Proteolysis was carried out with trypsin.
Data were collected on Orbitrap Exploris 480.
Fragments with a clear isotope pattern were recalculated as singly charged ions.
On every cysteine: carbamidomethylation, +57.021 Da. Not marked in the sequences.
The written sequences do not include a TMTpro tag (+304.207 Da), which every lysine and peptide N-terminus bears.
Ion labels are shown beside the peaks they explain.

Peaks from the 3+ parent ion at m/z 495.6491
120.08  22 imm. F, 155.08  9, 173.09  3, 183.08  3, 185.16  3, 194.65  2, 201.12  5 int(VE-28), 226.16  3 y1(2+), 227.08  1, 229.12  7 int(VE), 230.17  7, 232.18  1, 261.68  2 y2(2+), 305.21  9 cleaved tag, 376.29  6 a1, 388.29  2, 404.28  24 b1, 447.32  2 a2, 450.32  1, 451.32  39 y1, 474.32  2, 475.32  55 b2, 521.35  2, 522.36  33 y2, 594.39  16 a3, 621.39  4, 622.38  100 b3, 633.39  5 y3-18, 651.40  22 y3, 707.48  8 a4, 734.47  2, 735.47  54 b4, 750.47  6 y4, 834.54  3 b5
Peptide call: VAFLVEAK, very strong, 99%
Modifications: only the fixed ones
Formula: C58[13C]14H119N11[15N]4O17
Monoisotopic mass: 1483.9259 Da
Mass error: -0.3 ppm
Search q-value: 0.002
Observed mass: 1483.925 Da